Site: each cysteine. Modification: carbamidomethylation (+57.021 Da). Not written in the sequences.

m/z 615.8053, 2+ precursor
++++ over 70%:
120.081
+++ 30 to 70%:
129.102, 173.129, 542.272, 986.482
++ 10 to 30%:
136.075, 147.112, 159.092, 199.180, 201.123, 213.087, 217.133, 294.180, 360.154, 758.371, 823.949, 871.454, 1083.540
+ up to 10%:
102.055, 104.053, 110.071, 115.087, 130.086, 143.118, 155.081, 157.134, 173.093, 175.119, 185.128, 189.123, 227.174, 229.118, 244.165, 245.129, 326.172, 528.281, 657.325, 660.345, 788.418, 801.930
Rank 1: FPDLTESFFK [almost certain]
Formula: C60H83N11O17
Intensity explained: 68%
Bond coverage: 8 of 9
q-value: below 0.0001
Precursor neutral mass: 1229.596 Da
Order not shown by the fragments: S7-F8
Ion assignments: y1 +K 147.11, y2 +F 294.18, y4 +SF 528.28, y5 +E 657.33, y6 +T 758.37, y7 +L 871.45, y8 +D 986.48, y9 +P 1083.54, y9^2 542.27, b2 +FP 245.13, b3 +D 360.15, y1-18 129.10, y1-17 130.09, a2 217.13, int. DL-28 201.12, int. PD 213.09, int. DL 229.12, int. PDL 326.17, imm(E) 102.06, imm(F) 120.08

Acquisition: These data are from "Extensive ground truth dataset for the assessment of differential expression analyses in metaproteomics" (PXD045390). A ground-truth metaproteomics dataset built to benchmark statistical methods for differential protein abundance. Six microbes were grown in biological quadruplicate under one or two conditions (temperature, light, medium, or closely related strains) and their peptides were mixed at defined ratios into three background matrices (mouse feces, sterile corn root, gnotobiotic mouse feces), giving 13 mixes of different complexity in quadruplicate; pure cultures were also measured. Proteolysis: trypsin. The fragmentation method was HCD, and the measurements were made on Orbitrap Exploris 480.